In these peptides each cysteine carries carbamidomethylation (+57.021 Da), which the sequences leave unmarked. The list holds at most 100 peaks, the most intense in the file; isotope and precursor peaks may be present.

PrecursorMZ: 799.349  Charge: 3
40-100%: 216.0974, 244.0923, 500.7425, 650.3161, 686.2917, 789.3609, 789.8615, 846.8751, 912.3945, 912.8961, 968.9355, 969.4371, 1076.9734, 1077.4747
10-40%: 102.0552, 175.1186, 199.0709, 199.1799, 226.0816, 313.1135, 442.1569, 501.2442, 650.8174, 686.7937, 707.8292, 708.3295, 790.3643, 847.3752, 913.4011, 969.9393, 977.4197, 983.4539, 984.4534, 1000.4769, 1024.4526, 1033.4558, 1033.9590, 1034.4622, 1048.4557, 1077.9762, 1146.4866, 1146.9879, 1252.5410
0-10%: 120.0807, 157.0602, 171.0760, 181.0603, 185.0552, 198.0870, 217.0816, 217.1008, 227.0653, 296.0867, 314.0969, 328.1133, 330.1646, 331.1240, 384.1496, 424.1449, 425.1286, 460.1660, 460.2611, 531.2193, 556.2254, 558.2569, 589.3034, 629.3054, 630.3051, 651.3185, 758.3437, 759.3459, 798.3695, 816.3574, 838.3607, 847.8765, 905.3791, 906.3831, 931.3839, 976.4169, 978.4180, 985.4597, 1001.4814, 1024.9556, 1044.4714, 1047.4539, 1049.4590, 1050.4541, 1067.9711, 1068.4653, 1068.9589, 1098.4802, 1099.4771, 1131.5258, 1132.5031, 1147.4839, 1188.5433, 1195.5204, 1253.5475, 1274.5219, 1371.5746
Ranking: unidentified
Neutral mass: 2395.025 Da

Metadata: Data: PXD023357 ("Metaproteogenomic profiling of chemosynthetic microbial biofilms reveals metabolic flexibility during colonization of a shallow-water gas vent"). The sample: organism: microbial mat metagenome (Epsilon- and Gammaproteobacteria); material: filamentous microbial biofilm; setting: shallow-water marine gas vent, about 3 m depth; extract: total protein, Laemmli buffer and urea, in-gel trypsin digest; method: label-free nanoLC-MS/MS, C18, Q Exactive HF, data-dependent acquisition. Protein digestion was performed with trypsin.